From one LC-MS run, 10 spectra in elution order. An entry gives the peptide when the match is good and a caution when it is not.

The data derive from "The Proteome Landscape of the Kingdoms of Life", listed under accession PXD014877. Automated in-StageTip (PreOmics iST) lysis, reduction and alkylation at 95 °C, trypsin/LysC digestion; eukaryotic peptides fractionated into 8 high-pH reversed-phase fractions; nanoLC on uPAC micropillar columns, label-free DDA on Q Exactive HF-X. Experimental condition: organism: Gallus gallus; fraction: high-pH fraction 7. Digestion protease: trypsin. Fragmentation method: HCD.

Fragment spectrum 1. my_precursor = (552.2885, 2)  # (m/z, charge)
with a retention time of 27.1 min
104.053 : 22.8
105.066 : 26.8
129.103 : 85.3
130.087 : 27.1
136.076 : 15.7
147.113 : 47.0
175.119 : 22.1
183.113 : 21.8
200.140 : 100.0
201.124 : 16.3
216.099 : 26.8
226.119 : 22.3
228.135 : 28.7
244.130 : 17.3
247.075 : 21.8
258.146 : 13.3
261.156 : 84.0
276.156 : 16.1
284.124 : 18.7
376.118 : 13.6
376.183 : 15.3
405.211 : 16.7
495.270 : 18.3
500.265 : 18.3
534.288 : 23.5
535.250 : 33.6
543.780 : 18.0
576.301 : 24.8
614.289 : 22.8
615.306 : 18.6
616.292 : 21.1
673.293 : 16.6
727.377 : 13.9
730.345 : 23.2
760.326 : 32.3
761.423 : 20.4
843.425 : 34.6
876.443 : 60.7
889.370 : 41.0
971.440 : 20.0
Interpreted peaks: -
Peptide candidates: unknown

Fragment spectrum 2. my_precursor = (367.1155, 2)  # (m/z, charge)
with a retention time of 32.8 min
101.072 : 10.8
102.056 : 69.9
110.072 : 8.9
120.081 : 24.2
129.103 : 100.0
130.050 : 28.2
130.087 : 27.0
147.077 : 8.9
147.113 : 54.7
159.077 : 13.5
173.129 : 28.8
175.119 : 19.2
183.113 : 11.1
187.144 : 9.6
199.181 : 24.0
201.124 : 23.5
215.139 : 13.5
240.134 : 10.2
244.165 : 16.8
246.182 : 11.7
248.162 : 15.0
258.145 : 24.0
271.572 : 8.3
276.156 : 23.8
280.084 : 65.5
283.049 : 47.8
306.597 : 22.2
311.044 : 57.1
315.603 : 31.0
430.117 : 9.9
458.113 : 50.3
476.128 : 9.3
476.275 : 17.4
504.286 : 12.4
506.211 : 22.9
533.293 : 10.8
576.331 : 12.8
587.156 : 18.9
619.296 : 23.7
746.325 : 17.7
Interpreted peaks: -
Peptide candidates: no confident match

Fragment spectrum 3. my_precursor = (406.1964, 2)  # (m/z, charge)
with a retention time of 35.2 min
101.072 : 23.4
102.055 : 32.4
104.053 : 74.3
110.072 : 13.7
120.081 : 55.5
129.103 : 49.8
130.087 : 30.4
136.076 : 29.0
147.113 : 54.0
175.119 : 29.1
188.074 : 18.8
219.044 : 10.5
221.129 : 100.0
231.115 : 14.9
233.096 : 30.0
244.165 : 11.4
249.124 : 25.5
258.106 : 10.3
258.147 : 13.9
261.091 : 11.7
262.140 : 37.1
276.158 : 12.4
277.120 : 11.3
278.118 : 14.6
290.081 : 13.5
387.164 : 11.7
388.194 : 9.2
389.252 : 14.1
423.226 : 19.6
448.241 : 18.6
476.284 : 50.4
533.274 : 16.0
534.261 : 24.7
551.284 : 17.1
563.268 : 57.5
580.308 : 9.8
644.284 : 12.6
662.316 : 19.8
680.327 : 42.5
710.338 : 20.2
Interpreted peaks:
m/z 147.113: y1 +K
m/z 262.140: y2 +D
m/z 448.241: y4 +SV
m/z 563.268: y5 +D
m/z 710.338: y6 +F
m/z 249.124: b2 +TF
m/z 129.103: y1-H2O
m/z 130.087: y1-NH3
m/z 231.115: b2-H2O
m/z 221.129: a2
m/z 120.081: imm. F
Peptide candidates:
1. TFDSVDK | 0.90
Modifications: none | Mass error: +2.8 ppm | Order not fixed by the main ion series: S4-V5

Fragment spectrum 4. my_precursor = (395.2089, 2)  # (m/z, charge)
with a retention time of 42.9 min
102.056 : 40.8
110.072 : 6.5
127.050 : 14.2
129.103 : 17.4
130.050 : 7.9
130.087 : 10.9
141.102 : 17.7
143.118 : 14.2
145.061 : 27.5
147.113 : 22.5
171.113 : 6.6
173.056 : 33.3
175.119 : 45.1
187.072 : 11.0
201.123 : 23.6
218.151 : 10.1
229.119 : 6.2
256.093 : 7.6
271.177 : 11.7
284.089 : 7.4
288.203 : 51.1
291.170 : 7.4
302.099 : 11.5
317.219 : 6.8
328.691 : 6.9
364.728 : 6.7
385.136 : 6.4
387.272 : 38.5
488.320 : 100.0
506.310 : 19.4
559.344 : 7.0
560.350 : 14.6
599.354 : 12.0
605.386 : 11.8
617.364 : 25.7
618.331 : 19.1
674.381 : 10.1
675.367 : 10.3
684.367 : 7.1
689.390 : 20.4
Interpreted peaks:
m/z 175.119: y1 +R
m/z 288.203: y2 +L
m/z 387.272: y3 +V
m/z 488.320: y4 +T
m/z 617.364: y5 +E
m/z 674.381: y6 +G
m/z 173.056: b2 +DG
m/z 302.099: b3 +E
m/z 271.177: y2-NH3
m/z 599.354: y5-H2O
m/z 328.691: y6-H2O++
m/z 284.089: b3-H2O
m/z 385.136: b4-H2O
m/z 145.061: a2
m/z 187.072: int. GE
m/z 201.123: int. TV
m/z 102.056: imm. E
Peptide candidates:
1. DGETVLR | 0.95
Modifications: none | Mass error: +0.5 ppm | Order not fixed by the main ion series: none

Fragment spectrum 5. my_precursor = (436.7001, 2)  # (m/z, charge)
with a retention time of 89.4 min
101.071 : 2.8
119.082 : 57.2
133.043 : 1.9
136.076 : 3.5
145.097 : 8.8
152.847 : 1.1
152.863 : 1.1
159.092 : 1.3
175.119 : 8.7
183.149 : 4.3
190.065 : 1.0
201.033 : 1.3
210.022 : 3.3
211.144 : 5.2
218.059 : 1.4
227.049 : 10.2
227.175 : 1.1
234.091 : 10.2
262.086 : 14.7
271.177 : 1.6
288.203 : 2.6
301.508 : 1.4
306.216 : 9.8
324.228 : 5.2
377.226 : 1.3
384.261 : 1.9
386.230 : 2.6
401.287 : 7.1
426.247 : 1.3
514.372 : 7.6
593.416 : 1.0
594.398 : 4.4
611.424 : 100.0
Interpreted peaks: -
Peptide candidates: unidentified

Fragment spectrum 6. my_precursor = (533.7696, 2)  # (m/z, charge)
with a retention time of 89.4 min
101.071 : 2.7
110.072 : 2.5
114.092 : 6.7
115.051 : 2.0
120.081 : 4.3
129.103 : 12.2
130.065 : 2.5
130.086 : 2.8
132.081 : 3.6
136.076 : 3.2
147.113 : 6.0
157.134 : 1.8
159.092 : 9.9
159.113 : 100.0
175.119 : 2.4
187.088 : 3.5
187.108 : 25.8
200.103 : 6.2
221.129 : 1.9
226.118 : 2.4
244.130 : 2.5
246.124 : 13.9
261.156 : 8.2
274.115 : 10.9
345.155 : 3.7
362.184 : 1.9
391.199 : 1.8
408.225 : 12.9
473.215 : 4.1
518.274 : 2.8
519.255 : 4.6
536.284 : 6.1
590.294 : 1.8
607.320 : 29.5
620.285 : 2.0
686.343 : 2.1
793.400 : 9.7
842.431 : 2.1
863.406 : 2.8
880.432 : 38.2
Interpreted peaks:
m/z 147.113: y1 +K
m/z 261.156: y2 +N
m/z 408.225: y3 +F
m/z 536.284: y4 +Q
m/z 607.320: y5 +A
m/z 793.400: y6 +W
m/z 880.432: y7 +S
m/z 187.108: b2 +SV
m/z 129.103: y1-H2O
m/z 130.086: y1-NH3
m/z 244.130: y2-NH3
m/z 391.199: y3-NH3
m/z 518.274: y4-H2O
m/z 519.255: y4-NH3
m/z 590.294: y5-NH3
m/z 863.406: y7-NH3
m/z 159.113: a2
m/z 200.103: int. AQ
m/z 345.155: int. SWA
m/z 473.215: int. SWAQ
m/z 101.071: imm. Q
m/z 120.081: imm. F
m/z 159.092: imm. W
Peptide candidates:
1. SVSWAQFNK | 0.99
Modifications: none | Mass error: +0.3 ppm | Protein's organism: Gallus gallus | Order not fixed by the main ion series: S1-V2

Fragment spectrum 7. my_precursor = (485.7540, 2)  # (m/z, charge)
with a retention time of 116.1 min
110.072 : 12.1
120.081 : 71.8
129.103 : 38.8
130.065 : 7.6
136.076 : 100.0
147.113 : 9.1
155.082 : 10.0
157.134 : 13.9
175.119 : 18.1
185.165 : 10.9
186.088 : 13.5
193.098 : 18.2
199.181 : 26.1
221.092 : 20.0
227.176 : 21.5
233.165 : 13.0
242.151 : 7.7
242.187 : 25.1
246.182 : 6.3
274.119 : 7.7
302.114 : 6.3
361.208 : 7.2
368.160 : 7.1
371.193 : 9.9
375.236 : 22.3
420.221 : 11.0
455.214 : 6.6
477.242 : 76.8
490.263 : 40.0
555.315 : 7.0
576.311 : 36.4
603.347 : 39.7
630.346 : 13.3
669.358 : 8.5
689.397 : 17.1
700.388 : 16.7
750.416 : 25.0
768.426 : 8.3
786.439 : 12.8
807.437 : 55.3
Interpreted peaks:
m/z 175.119: y1 +R
m/z 375.236: y3 +LS
m/z 490.263: y4 +D
m/z 603.347: y5 +I
m/z 750.416: y6 +F
m/z 807.437: y7 +G
m/z 221.092: b2 +YG
m/z 368.160: b3 +F
m/z 193.098: a2
m/z 477.242: precursor-NH3++
m/z 120.081: imm. F
m/z 136.076: imm. Y
Peptide candidates:
1. YGFIDLSR | 0.90
2. YGFLDLSR | 0.05
Leucine and isoleucine cannot be told apart here.
Modifications: none | Mass error: +1.5 ppm | Order not fixed by the main ion series: L6-S7
Probably mixed in: GQIQEIVLVGGSTR, charge 3, m/z 486.27; its peaks: b2 186.088, y4 420.221, y6 576.311, b6 669.358, y7 689.397, b7 768.426

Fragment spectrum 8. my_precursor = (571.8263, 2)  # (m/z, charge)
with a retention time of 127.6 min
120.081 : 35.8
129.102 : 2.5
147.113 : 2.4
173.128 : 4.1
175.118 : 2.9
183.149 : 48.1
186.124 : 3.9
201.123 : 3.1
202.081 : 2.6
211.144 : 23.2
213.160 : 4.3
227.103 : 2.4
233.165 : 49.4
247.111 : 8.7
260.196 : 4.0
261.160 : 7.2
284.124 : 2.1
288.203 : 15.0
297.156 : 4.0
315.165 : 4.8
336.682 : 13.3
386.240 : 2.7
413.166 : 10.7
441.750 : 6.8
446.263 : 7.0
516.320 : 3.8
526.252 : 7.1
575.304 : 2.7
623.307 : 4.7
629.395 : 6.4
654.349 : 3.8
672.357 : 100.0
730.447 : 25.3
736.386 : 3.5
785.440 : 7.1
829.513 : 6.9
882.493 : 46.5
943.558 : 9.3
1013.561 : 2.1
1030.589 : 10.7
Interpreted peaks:
m/z 147.113: y1 +K
m/z 260.196: y2 +L
m/z 446.263: y4 +GE
m/z 575.304: y5 +E
m/z 672.357: y6 +P
m/z 336.682: y6++
m/z 785.440: y7 +L
m/z 882.493: y8 +P
m/z 441.750: y8++
m/z 261.160: b2 +FI
m/z 129.102: y1-H2O
m/z 654.349: y6-H2O
m/z 233.165: a2
m/z 183.149: int. IP-CO
m/z 211.144: int. IP
m/z 227.103: int. PE
m/z 284.124: int. PEG
m/z 413.166: int. PEGE
m/z 526.252: int. PEGEL
m/z 623.307: int. PLPEGE
m/z 120.081: imm. F
Peptide candidates:
1. FIPLPEGELK | 0.98
Modifications: none | Mass error: -0.2 ppm | Protein's organism: Gallus gallus | Order not fixed by the main ion series: F1-I2, G7-E8

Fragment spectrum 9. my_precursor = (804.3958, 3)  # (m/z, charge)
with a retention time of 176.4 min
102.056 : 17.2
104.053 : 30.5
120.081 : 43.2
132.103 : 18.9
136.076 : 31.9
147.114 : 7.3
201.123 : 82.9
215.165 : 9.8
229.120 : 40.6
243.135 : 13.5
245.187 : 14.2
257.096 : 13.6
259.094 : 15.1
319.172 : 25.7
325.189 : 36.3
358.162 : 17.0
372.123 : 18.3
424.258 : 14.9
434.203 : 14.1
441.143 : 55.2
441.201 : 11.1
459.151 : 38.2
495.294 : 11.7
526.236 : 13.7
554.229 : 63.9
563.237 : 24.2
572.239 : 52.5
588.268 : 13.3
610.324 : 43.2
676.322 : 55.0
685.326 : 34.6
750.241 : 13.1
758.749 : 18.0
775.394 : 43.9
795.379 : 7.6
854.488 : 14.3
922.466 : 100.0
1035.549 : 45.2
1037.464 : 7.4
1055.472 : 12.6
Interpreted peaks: -
Peptide candidates: no reliable match

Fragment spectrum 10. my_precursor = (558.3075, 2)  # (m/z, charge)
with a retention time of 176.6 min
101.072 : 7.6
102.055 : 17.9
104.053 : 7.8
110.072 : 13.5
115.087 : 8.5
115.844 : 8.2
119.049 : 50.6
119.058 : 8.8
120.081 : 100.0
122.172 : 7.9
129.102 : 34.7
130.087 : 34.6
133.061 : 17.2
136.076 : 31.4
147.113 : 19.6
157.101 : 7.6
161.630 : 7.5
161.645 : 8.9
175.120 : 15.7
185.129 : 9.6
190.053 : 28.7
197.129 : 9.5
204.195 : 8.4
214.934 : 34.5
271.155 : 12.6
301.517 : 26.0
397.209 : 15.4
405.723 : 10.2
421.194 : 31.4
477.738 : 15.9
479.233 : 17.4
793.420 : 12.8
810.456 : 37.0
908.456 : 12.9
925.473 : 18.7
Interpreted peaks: -
Peptide candidates: unidentified